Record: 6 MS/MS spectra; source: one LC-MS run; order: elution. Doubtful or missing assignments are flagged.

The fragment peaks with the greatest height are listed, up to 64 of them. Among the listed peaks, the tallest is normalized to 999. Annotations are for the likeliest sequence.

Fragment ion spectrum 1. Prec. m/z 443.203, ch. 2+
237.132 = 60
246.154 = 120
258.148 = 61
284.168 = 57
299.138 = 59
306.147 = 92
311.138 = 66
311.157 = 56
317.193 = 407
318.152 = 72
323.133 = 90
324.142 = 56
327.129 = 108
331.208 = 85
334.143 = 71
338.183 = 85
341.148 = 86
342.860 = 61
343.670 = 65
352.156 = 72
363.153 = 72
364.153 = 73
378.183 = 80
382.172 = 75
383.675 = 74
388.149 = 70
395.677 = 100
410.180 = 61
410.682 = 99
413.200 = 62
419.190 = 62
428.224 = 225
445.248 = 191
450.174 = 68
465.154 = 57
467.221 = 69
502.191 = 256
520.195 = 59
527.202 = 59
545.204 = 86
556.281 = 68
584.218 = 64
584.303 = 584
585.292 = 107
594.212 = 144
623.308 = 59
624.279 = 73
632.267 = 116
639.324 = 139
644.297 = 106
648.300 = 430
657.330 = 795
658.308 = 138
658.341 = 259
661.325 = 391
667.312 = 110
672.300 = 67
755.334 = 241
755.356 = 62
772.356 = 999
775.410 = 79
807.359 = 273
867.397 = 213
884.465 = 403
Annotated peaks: nothing assigned
First choice: not identified
Observed mass: 884.391 Da

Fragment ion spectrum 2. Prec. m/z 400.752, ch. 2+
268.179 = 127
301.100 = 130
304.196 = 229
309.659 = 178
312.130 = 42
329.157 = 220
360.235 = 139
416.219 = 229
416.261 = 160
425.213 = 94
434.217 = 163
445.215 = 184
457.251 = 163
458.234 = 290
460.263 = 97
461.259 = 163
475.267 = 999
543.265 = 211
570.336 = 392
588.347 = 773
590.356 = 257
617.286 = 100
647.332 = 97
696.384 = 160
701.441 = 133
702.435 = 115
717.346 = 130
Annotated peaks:
- 360.235: y3 +GKR
- 475.267: y4 +D
- 588.347: y5 +L
- 457.251: y4-H2O
- 458.234: y4-NH3
- 570.336: y5-H2O
First choice: LVLDGKR
Conf.: likely
Observed mass: 799.489 Da

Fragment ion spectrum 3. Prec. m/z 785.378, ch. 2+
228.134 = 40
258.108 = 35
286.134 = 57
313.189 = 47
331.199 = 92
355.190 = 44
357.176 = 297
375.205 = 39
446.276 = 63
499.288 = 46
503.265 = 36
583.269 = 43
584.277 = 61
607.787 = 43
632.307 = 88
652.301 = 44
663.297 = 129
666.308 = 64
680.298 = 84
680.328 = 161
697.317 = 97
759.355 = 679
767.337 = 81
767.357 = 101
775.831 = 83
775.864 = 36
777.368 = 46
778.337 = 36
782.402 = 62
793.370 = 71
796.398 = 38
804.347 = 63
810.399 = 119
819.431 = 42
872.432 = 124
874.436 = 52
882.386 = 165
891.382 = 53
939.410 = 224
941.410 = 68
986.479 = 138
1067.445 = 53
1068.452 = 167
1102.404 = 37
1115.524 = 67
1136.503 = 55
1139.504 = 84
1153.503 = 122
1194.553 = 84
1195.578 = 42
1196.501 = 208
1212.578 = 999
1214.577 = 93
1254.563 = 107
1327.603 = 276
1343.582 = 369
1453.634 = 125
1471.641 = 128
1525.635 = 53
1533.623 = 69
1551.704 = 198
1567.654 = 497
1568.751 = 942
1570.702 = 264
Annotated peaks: nothing assigned
First choice: not identified
Observed mass: 1568.741 Da
Part of the spectrum fits: AGLDPENLPESDPSK (2+, m/z 784.88): y3 331.199, b4 357.176, b6 583.269, b7 697.317, y7 759.355, b8 810.399, y8 872.432, y9 986.479, y10 1115.524, y11 1212.578, y12 1327.603

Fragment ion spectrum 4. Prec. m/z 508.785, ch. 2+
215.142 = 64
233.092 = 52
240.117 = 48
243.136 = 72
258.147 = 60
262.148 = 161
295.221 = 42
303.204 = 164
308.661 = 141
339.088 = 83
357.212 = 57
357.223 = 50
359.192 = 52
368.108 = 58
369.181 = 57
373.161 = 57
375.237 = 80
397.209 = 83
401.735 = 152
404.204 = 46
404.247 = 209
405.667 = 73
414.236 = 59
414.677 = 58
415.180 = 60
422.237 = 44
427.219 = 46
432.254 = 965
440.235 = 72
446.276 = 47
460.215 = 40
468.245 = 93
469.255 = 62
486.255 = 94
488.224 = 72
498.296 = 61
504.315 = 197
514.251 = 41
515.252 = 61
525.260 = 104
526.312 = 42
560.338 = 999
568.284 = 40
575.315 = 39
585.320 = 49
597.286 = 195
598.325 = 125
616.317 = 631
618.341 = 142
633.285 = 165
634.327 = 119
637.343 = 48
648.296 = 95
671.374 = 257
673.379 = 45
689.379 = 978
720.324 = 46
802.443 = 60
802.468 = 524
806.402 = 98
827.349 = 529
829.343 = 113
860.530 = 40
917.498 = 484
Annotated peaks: nothing assigned
First choice: no peptide assigned
Observed mass: 1015.555 Da

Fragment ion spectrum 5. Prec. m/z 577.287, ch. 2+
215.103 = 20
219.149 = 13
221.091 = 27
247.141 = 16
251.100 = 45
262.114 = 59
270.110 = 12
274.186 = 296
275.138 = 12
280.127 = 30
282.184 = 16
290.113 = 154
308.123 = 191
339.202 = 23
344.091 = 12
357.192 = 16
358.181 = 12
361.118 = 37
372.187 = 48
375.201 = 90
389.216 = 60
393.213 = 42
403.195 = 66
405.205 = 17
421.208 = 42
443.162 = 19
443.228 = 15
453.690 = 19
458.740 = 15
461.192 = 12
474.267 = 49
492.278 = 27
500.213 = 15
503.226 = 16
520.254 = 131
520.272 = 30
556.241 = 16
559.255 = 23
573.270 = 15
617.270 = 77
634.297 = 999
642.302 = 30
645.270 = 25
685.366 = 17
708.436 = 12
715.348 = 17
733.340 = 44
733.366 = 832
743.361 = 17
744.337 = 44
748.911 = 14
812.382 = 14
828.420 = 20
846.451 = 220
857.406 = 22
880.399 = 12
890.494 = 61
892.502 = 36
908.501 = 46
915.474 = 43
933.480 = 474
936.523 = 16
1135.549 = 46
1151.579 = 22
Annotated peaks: nothing assigned
First choice: unassigned
Observed mass: 1152.559 Da

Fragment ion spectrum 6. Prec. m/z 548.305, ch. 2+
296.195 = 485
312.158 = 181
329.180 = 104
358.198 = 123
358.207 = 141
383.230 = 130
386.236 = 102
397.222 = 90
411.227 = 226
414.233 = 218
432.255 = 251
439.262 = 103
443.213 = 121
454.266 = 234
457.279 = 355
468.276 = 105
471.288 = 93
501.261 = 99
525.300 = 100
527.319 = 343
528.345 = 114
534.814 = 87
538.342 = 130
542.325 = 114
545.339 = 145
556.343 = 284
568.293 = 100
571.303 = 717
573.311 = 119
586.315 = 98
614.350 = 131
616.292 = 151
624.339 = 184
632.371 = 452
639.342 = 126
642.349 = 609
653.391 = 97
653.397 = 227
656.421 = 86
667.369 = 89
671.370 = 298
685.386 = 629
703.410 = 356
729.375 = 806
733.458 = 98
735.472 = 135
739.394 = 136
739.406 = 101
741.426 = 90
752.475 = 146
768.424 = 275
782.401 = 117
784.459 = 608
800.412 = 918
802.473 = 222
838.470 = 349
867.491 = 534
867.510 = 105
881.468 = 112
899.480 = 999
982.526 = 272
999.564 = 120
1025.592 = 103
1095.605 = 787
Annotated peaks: nothing assigned
First choice: none found
Observed mass: 1094.595 Da
Part of the spectrum fits: AKVDLDPVVASIGLSR (3+, m/z 547.32): b4 414.233, y4 432.255, b5 527.319, y5 545.339, y6 632.371, b6 642.349, y7 703.410, b7 739.394, y8 802.473, b8 838.470, b11 1095.605

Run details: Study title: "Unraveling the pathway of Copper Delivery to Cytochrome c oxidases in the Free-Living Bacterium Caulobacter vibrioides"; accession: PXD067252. The analysed material came from Caulobacter vibrioides NA1000. The sample: strain: NA1000; material: whole cells. The protein sample was treated with trypsin for digestion. Note that the instrument was timsTOF Pro.